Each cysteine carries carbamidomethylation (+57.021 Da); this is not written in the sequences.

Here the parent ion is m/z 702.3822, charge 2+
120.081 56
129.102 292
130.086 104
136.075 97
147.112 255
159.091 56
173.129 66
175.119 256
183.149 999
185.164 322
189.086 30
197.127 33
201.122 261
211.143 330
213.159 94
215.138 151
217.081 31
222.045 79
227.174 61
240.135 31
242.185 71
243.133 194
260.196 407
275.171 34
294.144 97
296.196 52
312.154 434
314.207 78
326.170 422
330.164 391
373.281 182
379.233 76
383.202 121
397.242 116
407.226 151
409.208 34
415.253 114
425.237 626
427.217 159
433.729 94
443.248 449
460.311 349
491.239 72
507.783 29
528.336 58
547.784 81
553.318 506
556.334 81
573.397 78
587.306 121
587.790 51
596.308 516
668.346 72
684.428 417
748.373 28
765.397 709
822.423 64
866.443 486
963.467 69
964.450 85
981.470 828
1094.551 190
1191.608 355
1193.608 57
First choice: LVPIDTPDHLQR 0.99
Elemental formula: C62H102N18O19; Mass error: -5.0 ppm; Share of listed intensity explained: 54%; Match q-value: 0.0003; Protein's organism: Mus musculus; Residues whose order the peaks leave open: L1-V2, H9-Q11
What each peak is: 175.119: y1; 553.318: y4; 668.346: y5; 765.397: y6; 383.202: y6^2; 866.443: y7; 433.729: y7^2; 981.470: y8; 491.239: y8^2; 1094.551: y9; 547.784: y9^2; 1191.608: y10; 596.308: y10^2; 213.159: b2; 748.373: y6-17; 963.467: y8-18; 964.450: y8-17; 587.306: y10-18^2; 587.790: y10-17^2; 185.164: a2; 312.154: IDT-18 internal; 326.170: PID internal; 330.164: IDT internal; 425.237: VPID internal; 427.217: PIDT internal

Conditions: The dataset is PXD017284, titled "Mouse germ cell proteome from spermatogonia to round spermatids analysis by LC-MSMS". The specimen is from Mus musculus. Sample details: material: male germ cells; fraction: fraction 2. The protein sample was treated with trypsin for digestion. For these measurements the instrument was Q Exactive HF and fragmentation was done by HCD.